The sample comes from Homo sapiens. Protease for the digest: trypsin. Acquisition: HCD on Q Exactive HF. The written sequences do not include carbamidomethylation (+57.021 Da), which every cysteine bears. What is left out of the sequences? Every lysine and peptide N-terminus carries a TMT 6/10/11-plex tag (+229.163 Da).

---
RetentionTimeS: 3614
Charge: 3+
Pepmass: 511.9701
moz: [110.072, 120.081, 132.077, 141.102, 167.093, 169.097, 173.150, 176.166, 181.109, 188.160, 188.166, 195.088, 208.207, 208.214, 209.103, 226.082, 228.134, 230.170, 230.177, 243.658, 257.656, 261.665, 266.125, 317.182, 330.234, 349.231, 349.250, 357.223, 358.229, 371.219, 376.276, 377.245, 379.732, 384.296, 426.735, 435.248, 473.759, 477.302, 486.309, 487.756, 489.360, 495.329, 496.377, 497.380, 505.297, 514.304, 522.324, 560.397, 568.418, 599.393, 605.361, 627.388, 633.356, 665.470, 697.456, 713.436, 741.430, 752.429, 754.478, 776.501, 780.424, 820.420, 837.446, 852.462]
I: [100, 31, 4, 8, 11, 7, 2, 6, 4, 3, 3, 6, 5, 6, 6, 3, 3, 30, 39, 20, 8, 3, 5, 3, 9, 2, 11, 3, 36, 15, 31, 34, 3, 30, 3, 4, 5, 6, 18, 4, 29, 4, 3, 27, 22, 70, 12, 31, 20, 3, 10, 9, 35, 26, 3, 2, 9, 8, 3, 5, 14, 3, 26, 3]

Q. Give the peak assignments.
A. 376.28 is y1 | 489.36 is y2 | 560.40 is y3 | 697.46 is y4 | 349.23 is y4(2+) | 754.48 is y5 | 358.23 is b1 | 505.30 is b2 | 633.36 is b3 | 780.42 is b4 | 837.45 is b5 | 487.76 is b6(2+) | 820.42 is b5-NH3 | 330.23 is a1 | 477.30 is a2 | 605.36 is a3 | 752.43 is a4 | 167.09 is int. GH-CO | 181.11 is int. HA-CO | 195.09 is int. GH | 209.10 is int. HA | 266.13 is int. GHA | 110.07 is H immonium | 120.08 is F immonium | 230.17 is whole tag

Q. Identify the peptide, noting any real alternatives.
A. QFQFGHALK
Reliability: firm

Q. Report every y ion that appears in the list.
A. y1, y2, y3, y4 and y5.

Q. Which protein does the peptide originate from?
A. Alkyldihydroxyacetonephosphate synthase, peroxisomal (AGPS, O00116), residues 425 to 433.